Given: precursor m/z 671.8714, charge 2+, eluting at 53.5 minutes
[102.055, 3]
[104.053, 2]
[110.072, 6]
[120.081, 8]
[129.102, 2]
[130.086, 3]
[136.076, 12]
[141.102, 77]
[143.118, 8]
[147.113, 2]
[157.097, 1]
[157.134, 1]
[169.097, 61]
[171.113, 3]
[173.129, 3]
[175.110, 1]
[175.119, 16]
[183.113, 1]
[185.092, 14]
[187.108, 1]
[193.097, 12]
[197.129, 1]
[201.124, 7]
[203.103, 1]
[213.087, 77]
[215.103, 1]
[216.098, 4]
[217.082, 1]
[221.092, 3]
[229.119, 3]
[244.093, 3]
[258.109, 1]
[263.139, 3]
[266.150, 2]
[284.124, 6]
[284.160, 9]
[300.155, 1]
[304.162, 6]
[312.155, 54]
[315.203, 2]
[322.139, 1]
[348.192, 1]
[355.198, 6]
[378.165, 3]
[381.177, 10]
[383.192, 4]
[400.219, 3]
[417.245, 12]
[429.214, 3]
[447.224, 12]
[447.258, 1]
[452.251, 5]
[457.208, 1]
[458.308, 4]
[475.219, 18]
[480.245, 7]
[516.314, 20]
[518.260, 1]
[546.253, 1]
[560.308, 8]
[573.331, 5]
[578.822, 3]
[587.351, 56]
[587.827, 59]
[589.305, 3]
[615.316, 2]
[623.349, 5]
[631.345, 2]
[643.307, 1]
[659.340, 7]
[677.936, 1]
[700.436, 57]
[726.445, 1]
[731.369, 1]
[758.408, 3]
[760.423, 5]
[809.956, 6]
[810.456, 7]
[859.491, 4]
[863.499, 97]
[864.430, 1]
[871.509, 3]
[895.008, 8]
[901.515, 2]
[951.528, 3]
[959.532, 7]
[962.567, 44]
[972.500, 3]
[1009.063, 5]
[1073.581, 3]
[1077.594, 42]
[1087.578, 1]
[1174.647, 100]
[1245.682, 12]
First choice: PAPDVYLAVLER, probability 0.99
PTMs: none
Mass error: -0.7 ppm
Observed mass: 1341.728 Da
Residues the ladder does not order: none
Peak identities:
102.055	immonium E
136.076	immonium Y
141.102	a_2
143.118	AV-CO internal
169.097	b_2
171.113	AV internal
175.119	y_1
185.092	PD-CO internal
187.108	DV-CO internal
213.087	PD internal
215.103	DV internal
263.139	VY internal
266.150	b_3
284.124	APD internal
304.162	y_2
312.155	PDV internal
348.192	YLA internal
378.165	DVY internal
381.177	b_4
383.192	APDV internal
400.219	y_3-NH3
417.245	y_3
447.258	VYLA internal
452.251	a_5
475.219	PDVY internal
480.245	b_5
516.314	y_4
578.822	y_10-H2O++
587.351	y_5
587.827	y_10++
615.316	a_6
623.349	y_11++
643.307	b_6
659.340	PDVYLA internal
700.436	y_6
863.499	y_7
962.567	y_8
1077.594	y_9
1174.647	y_10
1245.682	y_11

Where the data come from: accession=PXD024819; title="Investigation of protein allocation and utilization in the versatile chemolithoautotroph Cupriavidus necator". The sample comes from Cupriavidus necator H16. Sample conditions: strain: H16 (DSM 428); genome: GCA_000009285.2; material: whole cells; setting: chemostat steady state; medium: minimal medium, ammonium limitation (fructose carbon source); dilution rate: 0.20 per hour. Proteolysis was carried out with trypsin. Instrument = Q Exactive HF; fragmentation = HCD.